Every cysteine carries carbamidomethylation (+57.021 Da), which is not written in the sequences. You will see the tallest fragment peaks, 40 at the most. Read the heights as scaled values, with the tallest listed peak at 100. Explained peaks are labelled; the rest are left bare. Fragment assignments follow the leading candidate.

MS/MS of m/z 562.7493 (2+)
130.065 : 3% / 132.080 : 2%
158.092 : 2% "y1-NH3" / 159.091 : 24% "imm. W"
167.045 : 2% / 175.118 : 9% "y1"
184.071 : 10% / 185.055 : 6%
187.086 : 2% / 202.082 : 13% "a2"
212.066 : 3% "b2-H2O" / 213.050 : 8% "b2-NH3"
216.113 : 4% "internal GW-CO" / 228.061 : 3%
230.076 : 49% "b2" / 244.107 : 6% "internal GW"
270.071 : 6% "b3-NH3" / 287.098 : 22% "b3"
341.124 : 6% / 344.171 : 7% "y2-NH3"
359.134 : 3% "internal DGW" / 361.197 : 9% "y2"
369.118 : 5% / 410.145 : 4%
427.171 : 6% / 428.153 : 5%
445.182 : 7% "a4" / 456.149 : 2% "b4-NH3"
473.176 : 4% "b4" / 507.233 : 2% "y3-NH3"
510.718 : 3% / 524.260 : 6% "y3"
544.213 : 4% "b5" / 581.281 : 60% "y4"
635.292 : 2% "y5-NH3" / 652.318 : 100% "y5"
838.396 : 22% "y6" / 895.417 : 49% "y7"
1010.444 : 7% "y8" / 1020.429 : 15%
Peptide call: NDGWAGYWR
How sure: firm
Other candidates: none found
Modified residues: none
Elemental formula: C52H65N15O14
Monoisotopic mass: 1123.4835 Da
Explained intensity: 86%
Bond coverage: 8 of 8
Protein: pH-regulated antigen PRA1 (PRA1, P87020)
Position in protein: 124-132
Precursor neutral mass: 1123.484 Da

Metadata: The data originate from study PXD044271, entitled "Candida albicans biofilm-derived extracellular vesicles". The sample was taken from Candida albicans. Recorded for this sample: strain: SC5314; material: biofilm-derived extracellular vesicles; medium: RPMI 1640 with HEPES; time: 48 h biofilm growth. The protease here was trypsin. Acquired on Q Exactive HF.